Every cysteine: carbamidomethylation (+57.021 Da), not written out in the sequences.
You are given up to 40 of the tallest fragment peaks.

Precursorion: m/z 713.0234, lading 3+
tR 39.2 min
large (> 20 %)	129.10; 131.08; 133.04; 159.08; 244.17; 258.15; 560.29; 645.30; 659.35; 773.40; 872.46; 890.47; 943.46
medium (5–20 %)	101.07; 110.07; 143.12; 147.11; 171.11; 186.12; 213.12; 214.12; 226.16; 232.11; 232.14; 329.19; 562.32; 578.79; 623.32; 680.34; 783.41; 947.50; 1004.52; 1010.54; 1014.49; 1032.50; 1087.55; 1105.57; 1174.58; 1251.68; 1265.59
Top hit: SAVVEHGPLGGTCVNVGCVPK - very high
Matched intensity: 77% | Cleavages seen: 14 of 20 | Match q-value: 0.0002 | Protein: Glutathione reductase (LOC116289952, A0A6P8HCF5) | Residues: 41-61
Marked peaks: 110.07: imm. H, 129.10: y(1)-H2O+, 131.08: a(2)+, 133.04: imm. C(cam), 143.12: internal AV-CO, 147.11: y(1)+, 159.08: b(2)+, 171.11: internal AV, 186.12: internal VN-CO, 214.12: internal VN, 226.16: y(2)-H2O+, 244.17: y(2)+, 258.15: b(3)+, 560.29: y(5)+, 623.32: b(6)+, 659.35: y(6)+, 680.34: b(7)+, 773.40: y(7)+, 872.46: y(8)+, 890.47: b(9)+, 947.50: b(10)+, 1004.52: b(11)+, 1032.50: y(9)+, 1087.55: b(12)-H2O+, 1105.57: b(12)+, 1265.59: b(13)+

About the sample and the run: Taxon: Actinia fragacea. Conditions of this sample: extract: SDT buffer protein extract, trypsin digest. The peptides come from proteins digested with trypsin. Instrument: Q Exactive HF; fragmentation: HCD.